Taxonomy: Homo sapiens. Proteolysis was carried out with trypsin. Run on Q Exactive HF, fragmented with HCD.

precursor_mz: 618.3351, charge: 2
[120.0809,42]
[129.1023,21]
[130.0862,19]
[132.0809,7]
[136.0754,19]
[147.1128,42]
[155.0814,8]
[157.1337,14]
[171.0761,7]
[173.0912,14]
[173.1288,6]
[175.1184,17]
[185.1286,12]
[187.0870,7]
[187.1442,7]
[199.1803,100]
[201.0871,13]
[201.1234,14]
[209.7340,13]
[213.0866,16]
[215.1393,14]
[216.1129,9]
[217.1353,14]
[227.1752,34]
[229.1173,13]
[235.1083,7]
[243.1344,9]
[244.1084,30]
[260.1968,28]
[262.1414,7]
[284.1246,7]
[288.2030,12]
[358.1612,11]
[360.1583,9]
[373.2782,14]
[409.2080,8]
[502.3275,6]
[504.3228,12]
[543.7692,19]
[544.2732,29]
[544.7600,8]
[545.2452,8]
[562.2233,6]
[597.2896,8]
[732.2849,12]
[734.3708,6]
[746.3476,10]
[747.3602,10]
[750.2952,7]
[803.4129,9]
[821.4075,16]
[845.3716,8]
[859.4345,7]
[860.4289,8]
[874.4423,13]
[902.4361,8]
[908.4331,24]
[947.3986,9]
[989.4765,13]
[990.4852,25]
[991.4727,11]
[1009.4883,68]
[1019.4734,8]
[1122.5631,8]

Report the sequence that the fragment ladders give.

Taking the precursor at m/z 618.3351 with its charge of 2+, we get a neutral mass of 1234.656 Da.

Start at 19.018 (water plus a proton) and follow the y series from the C-terminus:
y1 147.1128: +128.0950 = K
y2 260.1968: +113.0840 = L/I
y3 373.2782: +113.0814 = L/I
y4 504.3228: +131.0446 = M
y6 734.3708: +230.0480 = perhaps D + D
y7 821.4075: +87.0367 = S
y8 908.4331: +87.0256 = S
y9 1009.4883: +101.0552 = T
y10 1122.5631: +113.0748 = L/I
Between the last y ion and the whole peptide (MH+): 113.10 = L/I

Combined: LLTSS<gap 230.0480>MLLK. These steps give only the mass of each gap. L stands for leucine or isoleucine, which have the same mass.

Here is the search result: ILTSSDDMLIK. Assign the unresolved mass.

DD accounts for the 230.0480 gap (calc. 230.054).
Peptide mass: 1234.648 Da (calculated).

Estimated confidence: 99%
Peak annotations: y(1)-H2O (129.1023); y(1)-NH3 (130.0862); y(1) (147.1128); a(2) (199.1803); b(2) (227.1752); y(2) (260.1968); int. DML (360.1583); y(3) (373.2782); y(4) (504.3228); y(6) (734.3708); y(7) (821.4075); b(8)-H2O (845.3716); y(8) (908.4331); y(9)-H2O (991.4727); y(9) (1009.4883); y(10) (1122.5631)